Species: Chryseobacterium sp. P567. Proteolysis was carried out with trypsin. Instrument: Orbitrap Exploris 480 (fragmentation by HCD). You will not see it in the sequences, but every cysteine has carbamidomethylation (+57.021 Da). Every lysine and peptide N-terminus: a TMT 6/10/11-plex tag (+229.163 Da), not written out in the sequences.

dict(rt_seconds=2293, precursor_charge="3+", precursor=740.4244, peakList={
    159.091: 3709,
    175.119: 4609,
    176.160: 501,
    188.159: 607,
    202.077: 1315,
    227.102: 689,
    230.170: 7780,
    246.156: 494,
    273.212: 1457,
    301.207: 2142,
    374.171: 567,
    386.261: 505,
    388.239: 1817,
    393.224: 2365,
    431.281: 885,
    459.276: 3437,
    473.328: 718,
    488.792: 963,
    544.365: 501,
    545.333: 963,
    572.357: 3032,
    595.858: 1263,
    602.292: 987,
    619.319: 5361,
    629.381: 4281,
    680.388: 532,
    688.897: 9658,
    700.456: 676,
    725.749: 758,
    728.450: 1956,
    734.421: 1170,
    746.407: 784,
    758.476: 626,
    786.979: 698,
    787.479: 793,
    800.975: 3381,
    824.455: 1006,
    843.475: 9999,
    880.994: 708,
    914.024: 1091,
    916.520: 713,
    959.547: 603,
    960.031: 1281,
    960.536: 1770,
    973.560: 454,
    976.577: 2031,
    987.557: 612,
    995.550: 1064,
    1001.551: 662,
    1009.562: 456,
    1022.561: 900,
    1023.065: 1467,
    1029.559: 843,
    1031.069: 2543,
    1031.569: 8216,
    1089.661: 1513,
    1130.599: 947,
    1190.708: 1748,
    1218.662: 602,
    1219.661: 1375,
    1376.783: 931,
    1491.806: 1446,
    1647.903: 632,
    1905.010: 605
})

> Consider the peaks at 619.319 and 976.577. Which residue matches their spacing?
The match is lysine (K) with a TMT 6/10/11-plex tag: gap 357.258, residue mass 357.258.

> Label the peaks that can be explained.
175.119,y1
246.156,y2
393.224,y3
619.319,y5
976.577,y6
488.792,y6++
1089.661,y7
545.333,y7++
1190.708,y8
595.858,y8++
1376.783,y9
688.897,y9++
1491.806,y10
746.407,y10++
1647.903,y12
824.455,y12++
880.994,y13++
916.520,y14++
960.031,y15++
301.207,b1
388.239,b2
459.276,b3
572.357,b4
629.381,b5
728.450,b6
843.475,b7
1029.559,b8
1130.599,b9
800.975,b11++
914.024,b13++
987.557,b14++
602.292,y5-NH3
959.547,y6-NH3
680.388,y9-NH3++
273.212,a1
431.281,a3
544.365,a4
700.456,a6
734.421,parent-H2O+++
227.102,int PE
374.171,int PEF
758.476,int WTIK
159.091,imm. W
230.170,cleaved tag
960.536,y15++ M+1

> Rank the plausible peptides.
ASALGVDWTIKPEFAR (secure, 99%)

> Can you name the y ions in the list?
y1, y2, y3, y5, y6, y7, y8, y9, y10, y12, y13, y14 and y15.

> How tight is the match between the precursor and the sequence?
m/z (calc) = 740.4245; error = -0.1 ppm.

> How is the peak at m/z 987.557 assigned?
m/z 987.557 is labelled b14++, which refers to the first 14 residues (ASALGVDWTIKPEF), charge 2+.

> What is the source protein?
Uroporphyrinogen decarboxylase (hemE, A0AAD0Z1J4, Chryseobacterium indologenes), residues 256 to 271.